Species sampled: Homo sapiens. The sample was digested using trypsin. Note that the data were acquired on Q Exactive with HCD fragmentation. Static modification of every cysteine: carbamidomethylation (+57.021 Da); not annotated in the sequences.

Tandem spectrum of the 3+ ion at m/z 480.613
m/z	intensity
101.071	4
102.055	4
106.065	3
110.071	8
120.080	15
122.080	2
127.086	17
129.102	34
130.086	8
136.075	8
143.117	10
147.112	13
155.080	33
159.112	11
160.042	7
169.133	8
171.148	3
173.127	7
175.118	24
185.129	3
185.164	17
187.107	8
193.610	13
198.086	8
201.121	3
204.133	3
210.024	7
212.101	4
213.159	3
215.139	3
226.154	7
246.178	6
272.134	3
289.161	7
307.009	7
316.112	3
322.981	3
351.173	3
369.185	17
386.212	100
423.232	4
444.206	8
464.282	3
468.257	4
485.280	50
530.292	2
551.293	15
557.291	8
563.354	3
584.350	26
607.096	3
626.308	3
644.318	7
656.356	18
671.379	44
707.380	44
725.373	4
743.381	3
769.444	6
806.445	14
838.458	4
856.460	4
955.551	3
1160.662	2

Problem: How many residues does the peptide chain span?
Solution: The peptide has 13 residues.

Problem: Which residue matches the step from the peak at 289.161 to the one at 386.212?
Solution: A gap of 97.051 fits proline (P), residue mass 97.053.

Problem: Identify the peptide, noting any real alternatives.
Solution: VIKGEEISVVPNR
Assignment confidence: firm, 99%
Close rivals: nothing close

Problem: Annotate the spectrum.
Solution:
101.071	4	unknown
102.055	4	imm(E)
106.065	3	unknown
110.071	8	unknown
120.080	15	unknown
122.080	2	unknown
127.086	17	unknown
129.102	34	unknown
130.086	8	unknown
136.075	8	unknown
143.117	10	unknown
147.112	13	unknown
155.080	33	unknown
159.112	11	int. SV-CO
160.042	7	unknown
169.133	8	unknown
171.148	3	unknown
173.127	7	int. IS-CO
175.118	24	y1+
185.129	3	unknown
185.164	17	a2+
187.107	8	int. SV
193.610	13	y3++
198.086	8	unknown
201.121	3	int. IS
204.133	3	unknown
210.024	7	unknown
212.101	4	int. PN
213.159	3	b2+
215.139	3	unknown
226.154	7	unknown
246.178	6	unknown
272.134	3	y2-NH3+
289.161	7	y2+
307.009	7	unknown
316.112	3	int. GEE
322.981	3	unknown
351.173	3	unknown
369.185	17	y3-NH3+
386.212	100	y3+
423.232	4	unknown
444.206	8	int. KGEE
464.282	3	unknown
468.257	4	y4-NH3+
485.280	50	y4+
530.292	2	unknown
551.293	15	unknown
557.291	8	unknown
563.354	3	unknown
584.350	26	y5+
607.096	3	unknown
626.308	3	unknown
644.318	7	unknown
656.356	18	b6+
671.379	44	y6+
707.380	44	unknown
725.373	4	unknown
743.381	3	unknown
769.444	6	b7+
806.445	14	unknown
838.458	4	b8-H2O+
856.460	4	b8+
955.551	3	b9+
1160.662	2	unknown

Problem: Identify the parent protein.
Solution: Interleukin-36 receptor antagonist protein (IL36RN, Q9UBH0), residues 36 to 48.

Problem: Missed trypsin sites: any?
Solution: 1 (after K3).

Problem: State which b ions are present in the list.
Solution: b2, b6, b7, b8 and b9.